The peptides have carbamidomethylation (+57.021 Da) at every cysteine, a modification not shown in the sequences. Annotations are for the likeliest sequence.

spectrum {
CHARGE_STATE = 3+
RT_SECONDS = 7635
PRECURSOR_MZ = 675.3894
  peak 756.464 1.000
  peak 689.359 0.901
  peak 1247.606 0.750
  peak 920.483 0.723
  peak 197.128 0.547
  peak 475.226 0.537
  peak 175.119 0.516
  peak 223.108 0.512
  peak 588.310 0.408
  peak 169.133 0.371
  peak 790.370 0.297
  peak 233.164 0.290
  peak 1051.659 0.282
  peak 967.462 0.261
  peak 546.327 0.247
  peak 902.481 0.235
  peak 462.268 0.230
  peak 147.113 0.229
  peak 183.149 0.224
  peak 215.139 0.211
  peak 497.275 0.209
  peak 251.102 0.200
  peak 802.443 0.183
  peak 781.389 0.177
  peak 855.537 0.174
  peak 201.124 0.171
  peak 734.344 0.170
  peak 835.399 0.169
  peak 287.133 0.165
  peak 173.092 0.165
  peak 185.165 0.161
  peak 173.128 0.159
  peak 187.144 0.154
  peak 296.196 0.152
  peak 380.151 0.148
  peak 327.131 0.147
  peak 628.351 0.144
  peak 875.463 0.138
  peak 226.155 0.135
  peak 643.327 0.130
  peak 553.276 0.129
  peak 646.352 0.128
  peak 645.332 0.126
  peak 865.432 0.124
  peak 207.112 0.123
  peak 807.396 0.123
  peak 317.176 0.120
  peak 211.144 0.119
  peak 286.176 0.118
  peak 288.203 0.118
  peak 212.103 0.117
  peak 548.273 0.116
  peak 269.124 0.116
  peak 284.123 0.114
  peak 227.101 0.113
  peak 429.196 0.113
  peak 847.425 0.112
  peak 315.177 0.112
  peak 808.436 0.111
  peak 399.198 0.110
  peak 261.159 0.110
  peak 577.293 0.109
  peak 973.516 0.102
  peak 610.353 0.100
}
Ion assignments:
  147.113 y1
  546.327 y5
  756.464 y7
  855.537 y8
  1051.659 y10
  261.159 b2
  646.352 b6
  902.481 b9
  973.516 b10
  628.351 b6-H2O
  233.164 a2
Sequences that fit:
* FIQGTVAQGAPVVPISAQLK (prob. 90%)
Modifications: none
Formula: C93H154N24O26
Calculated monoisotopic mass: 2023.1466 Da
Backbone bonds with an ion: 8 of 19
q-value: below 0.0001
Protein's organism: Schistosoma mansoni
Measured neutral mass: 2023.146 Da

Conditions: The biological material was derived from Schistosoma mansoni. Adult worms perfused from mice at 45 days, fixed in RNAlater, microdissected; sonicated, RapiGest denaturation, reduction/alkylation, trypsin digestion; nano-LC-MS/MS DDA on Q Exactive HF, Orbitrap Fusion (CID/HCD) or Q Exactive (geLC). Conditions of this sample: material: male head; time: adult, 45 days after mouse infection; sex: male. The protease used was trypsin.